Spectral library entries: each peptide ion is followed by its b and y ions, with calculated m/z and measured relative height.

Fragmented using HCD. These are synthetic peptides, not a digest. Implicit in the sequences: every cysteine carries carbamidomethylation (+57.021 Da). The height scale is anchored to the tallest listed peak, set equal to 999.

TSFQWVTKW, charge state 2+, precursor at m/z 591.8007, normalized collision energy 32
189.09, Intensität 649 [b2]
205.10, Intensität 490 [y1]
333.19, Intensität 849 [y2]
336.16, Intensität 100 [b3]
424.23, Intensität 50 [y6++]
434.24, Intensität 849 [y3]
464.21, Intensität 260 [b4]
489.76, Intensität 40 [b8++]
497.76, Intensität 40 [y7++]
533.31, Intensität 549 [y4]
650.29, Intensität 210 [b5]
719.39, Intensität 999 [y5]
749.36, Intensität 130 [b6]
847.45, Intensität 290 [y6]
850.41, Intensität 50 [b7]
978.50, Intensität 20 [b8]
994.51, Intensität 410 [y7]
1081.55, Intensität 130 [y8]

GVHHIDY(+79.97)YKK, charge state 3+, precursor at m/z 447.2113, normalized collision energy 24
147.11, Intensität 110 [y1]
157.10, Intensität 110 [b2]
216.11, Intensität 20 [b4++]
272.65, Intensität 30 [b5++]
275.21, Intensität 20 [y2]
294.16, Intensität 70 [b3]
330.17, Intensität 90 [b6++]
341.15, Intensität 80 [y4++]
398.67, Intensität 30 [y5++]
431.21, Intensität 150 [b4]
438.27, Intensität 40 [y3]
451.68, Intensität 60 [b7++]
455.21, Intensität 120 [y6++]
523.74, Intensität 250 [y7++]
544.30, Intensität 30 [b5]
592.27, Intensität 999 [y8++]
597.26, Intensität 40 [b9++]
659.33, Intensität 40 [b6]
681.30, Intensität 100 [y4]
796.33, Intensität 150 [y5]
902.36, Intensität 30 [b7]
909.41, Intensität 80 [y6]
1046.47, Intensität 20 [y7]
1065.42, Intensität 60 [b8]

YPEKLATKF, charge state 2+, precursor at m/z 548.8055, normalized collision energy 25
166.09, Intensität 80 [y1]
261.12, Intensität 110 [b2]
294.18, Intensität 90 [y2]
390.17, Intensität 50 [b3]
395.23, Intensität 50 [y3]
418.75, Intensität 60 [y7++]
466.27, Intensität 959 [y4]
467.27, Intensität 999 [y8++]
518.26, Intensität 50 [b4]
579.35, Intensität 80 [y5]
631.34, Intensität 40 [b5]
702.38, Intensität 70 [b6]
707.45, Intensität 80 [y6]
803.43, Intensität 140 [b7]
836.49, Intensität 200 [y7]
931.52, Intensität 60 [b8]
933.54, Intensität 170 [y8]

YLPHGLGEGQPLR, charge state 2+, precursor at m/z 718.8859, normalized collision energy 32
175.12, Intensität 115 [y1]
277.15, Intensität 131 [b2]
385.26, Intensität 115 [y3]
511.27, Intensität 33 [b4]
532.29, Intensität 966 [y10++]
568.29, Intensität 33 [b5]
570.34, Intensität 180 [y5]
580.81, Intensität 999 [y11++]
637.35, Intensität 49 [y12++]
681.37, Intensität 33 [b6]
699.38, Intensität 49 [y6]
756.40, Intensität 328 [y7]
869.48, Intensität 180 [y8]
926.51, Intensität 982 [y9]
1063.56, Intensität 197 [y10]
1160.62, Intensität 328 [y11]

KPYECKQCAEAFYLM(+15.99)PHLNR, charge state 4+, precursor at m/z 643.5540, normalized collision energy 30
175.12, Intensität 55 [y1]
226.15, Intensität 83 [b2]
270.16, Intensität 55 [y4++]
289.16, Intensität 55 [y2]
318.68, Intensität 222 [y5++]
389.22, Intensität 28 [b3]
392.20, Intensität 83 [y6++]
402.25, Intensität 111 [y3]
448.74, Intensität 83 [y7++]
518.26, Intensität 55 [b4]
530.27, Intensität 111 [y8++]
539.30, Intensität 55 [y4]
583.26, Intensität 111 [b9++]
603.81, Intensität 139 [y9++]
631.97, Intensität 28 [y15+++]
636.36, Intensität 999 [y5]
647.78, Intensität 28 [b10++]
678.29, Intensität 83 [b5]
683.30, Intensität 83 [b11++]
703.85, Intensität 83 [y11++]
739.37, Intensität 416 [y12++]
756.83, Intensität 166 [b12++]
782.69, Intensität 28 [y18+++]
783.39, Intensität 222 [y6]
806.39, Intensität 139 [b6]
815.04, Intensität 139 [y19+++]
819.38, Intensität 55 [y13++]
838.37, Intensität 194 [b13++]
883.41, Intensität 28 [y14++]
894.91, Intensität 139 [b14++]
896.48, Intensität 139 [y7]
1059.54, Intensität 83 [y8]